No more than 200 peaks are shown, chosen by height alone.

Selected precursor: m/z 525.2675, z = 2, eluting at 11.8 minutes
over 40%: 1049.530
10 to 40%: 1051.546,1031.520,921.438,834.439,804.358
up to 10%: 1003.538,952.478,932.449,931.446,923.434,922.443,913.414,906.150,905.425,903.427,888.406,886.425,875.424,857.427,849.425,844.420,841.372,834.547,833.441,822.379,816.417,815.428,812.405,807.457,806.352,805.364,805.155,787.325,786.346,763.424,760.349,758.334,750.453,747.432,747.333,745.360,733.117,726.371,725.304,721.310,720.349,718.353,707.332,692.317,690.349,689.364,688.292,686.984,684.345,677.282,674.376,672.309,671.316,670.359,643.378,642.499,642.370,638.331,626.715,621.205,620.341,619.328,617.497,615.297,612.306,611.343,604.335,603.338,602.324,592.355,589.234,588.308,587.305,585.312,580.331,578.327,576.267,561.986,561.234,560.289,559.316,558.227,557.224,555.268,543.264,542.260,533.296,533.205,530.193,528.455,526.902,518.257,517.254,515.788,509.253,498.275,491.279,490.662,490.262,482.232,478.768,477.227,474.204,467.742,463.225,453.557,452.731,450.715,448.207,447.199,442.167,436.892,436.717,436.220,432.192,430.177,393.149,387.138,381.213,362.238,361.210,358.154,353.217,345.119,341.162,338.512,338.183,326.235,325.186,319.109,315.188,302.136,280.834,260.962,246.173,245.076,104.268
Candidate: KSC(+57.02)AIEDVK (prob. 99%)
Formula: C43H76N12O16S | Calculated mass: 1048.5223 Da | Precursor error: -1.8 ppm | Explained intensity: 47% | Bonds covered: 7 of 8 | Measured neutral mass: 1048.520 Da | Order not shown by the fragments: S2-C3
Matched peaks:
int SC(+57.02)A: 319.11
b3-H2O: 358.15
y3: 361.21
b4-NH3: 430.18
int SC(+57.02)AI: 432.19
b4: 447.20
int C(+57.02)AIE: 474.20
b5-NH3: 543.26
b5: 560.29
y5: 603.34
b6-H2O: 671.32
b6-NH3: 672.31
y6: 674.38
b7-H2O: 786.35
b7-NH3: 787.33
b7: 804.36
b7+i: 805.36
b8: 903.43
y8: 921.44
y8+i: 922.44
precursor: 1049.53

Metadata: The specimen is from Flavobacterium johnsoniae. enzyme=trypsin. Measured on timsTOF Pro.